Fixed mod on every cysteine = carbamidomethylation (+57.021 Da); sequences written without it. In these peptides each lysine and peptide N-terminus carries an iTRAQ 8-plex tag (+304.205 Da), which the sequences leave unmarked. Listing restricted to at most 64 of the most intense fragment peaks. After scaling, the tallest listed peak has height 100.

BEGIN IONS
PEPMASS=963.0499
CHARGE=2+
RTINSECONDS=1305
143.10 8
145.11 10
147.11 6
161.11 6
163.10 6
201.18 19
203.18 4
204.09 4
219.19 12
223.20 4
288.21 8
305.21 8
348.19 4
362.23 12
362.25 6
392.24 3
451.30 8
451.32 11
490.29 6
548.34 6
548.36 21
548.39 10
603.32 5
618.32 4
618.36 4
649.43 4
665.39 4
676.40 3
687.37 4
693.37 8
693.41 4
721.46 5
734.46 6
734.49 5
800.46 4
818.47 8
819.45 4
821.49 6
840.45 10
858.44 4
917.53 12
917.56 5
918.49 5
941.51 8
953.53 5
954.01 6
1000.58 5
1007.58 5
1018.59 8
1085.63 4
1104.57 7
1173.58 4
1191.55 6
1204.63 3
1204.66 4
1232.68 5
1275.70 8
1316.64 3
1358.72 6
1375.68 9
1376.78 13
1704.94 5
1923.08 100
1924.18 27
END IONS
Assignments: 451.32 = y1, 548.36 = y2, 649.43 = y3, 1007.58 = y6, 490.29 = b2, 618.36 = b3, 818.47 = b5, 917.53 = b6, 1018.59 = b7, 1204.66 = b8, 1275.70 = b9, 687.37 = b4-H2O, 800.46 = b5-H2O, 1000.58 = b7-H2O, 1358.72 = b10-H2O
What it could be:
1. GQQSLVTWATPK picked at isotope +1	probable, 90%
PTMs: only the fixed ones
Intensity explained: 20%
Backbone bonds with an ion: 9 of 11
Observed mass: 1924.085 Da (M+1 peak)
Order not shown by the fragments: G1-Q2, S4-L5

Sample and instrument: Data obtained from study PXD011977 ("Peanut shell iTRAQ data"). Organism(s): Arachis hypogaea. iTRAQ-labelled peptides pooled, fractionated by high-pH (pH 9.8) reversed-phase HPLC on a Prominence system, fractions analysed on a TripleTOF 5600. Enzyme: trypsin. MS/MS acquired on TripleTOF 5600.